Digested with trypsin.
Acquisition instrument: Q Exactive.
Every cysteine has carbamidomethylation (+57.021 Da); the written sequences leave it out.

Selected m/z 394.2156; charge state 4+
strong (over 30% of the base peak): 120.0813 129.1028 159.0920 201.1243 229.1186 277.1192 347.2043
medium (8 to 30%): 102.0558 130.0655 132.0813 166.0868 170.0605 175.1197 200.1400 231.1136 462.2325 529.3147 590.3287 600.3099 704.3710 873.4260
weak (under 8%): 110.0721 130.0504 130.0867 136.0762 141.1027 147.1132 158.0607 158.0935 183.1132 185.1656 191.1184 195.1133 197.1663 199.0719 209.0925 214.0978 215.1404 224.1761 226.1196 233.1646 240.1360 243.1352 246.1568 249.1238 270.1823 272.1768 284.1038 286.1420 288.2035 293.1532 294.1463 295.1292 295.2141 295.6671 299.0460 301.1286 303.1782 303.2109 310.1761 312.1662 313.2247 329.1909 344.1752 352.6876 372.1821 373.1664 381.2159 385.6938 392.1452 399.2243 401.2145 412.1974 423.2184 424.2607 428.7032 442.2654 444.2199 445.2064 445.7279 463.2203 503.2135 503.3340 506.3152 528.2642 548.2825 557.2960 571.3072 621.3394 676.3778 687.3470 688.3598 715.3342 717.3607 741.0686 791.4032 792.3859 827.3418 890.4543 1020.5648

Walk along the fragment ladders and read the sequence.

The precursor ion at m/z 394.2156 carries charge 4+, so its neutral mass is 1572.833 Da.

y ions, from the C-terminus, starting at water plus a proton (19.018):
y1 175.1197: +156.1019 = R
y2 246.1568: +71.0371 = A
y3 347.2043: +101.0475 = T
y4 462.2325: +115.0282 = D
y5 590.3287: +128.0962 = K
y6 704.3710: +114.0423 = N
y7 890.4543: +186.0833 = W
MH+ minus the last y ion: 683.39 = a gap that this step does not resolve

Here is the b series, read from the N-terminus and starting from a proton (1.007):
b2 200.1400: +199.1327 = maybe A + K; order not shown
b3 313.2247: +113.0847 = L/I
b4 442.2654: +129.0407 = E
b5 571.3072: +129.0418 = E

Given the precursor mass, the b ion at 571.3072 and the y ion at 890.4543 break bonds that are 113.09 apart: L/I

Combined: (199.1327 Da)LEELWNKDTAR. These steps give only the mass of each gap. Mass does not tell L from I, so L stands for either.

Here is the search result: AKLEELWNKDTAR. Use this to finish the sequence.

AK weighs 199.132, for the gap of 199.1327.
Its calculated mass is 1572.826 Da, and the precursor gives 1572.833.

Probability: 0.99
Peak assignments: 102.0558 [imm. E], 158.0935 [y1-NH3], 159.0920 [imm. W], 175.1197 [y1], 183.1132 [b2-NH3], 200.1400 [b2], 246.1568 [y2], 295.2141 [b3-H2O], 295.6671 [y5(2+)], 313.2247 [b3], 329.1909 [y3-H2O], 344.1752 [y6-NH3(2+)], 347.2043 [y3], 352.6876 [y6(2+)], 424.2607 [b4-H2O], 442.2654 [b4], 444.2199 [y4-H2O], 445.2064 [y4-NH3], 445.7279 [y7(2+)], 462.2325 [y4], 571.3072 [b5], 590.3287 [y5], 687.3470 [y6-NH3], 704.3710 [y6], 873.4260 [y7-NH3], 890.4543 [y7]